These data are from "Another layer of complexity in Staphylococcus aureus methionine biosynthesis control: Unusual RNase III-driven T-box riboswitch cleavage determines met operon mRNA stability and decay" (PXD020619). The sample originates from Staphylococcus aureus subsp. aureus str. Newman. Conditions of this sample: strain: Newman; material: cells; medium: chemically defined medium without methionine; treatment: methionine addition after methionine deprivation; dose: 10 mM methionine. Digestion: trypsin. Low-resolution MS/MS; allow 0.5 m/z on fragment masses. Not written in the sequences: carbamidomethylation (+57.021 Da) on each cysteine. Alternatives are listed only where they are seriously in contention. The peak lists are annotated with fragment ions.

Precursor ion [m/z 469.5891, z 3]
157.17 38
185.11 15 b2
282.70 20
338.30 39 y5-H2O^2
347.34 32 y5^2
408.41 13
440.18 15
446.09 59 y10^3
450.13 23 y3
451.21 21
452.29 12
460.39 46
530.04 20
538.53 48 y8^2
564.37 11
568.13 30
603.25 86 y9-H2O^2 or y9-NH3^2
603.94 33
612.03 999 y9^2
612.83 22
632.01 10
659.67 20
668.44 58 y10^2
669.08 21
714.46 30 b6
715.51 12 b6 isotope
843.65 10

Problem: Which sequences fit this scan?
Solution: ALFRPEENFKR
ID confidence: high

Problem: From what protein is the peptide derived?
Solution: Probable branched-chain-amino-acid aminotransferase (ilvE, P63512), residues 83 to 93.

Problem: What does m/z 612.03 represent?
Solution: For m/z 612.03, the assignment is y9^2: the last 9 residues (FRPEENFKR), charge 2+.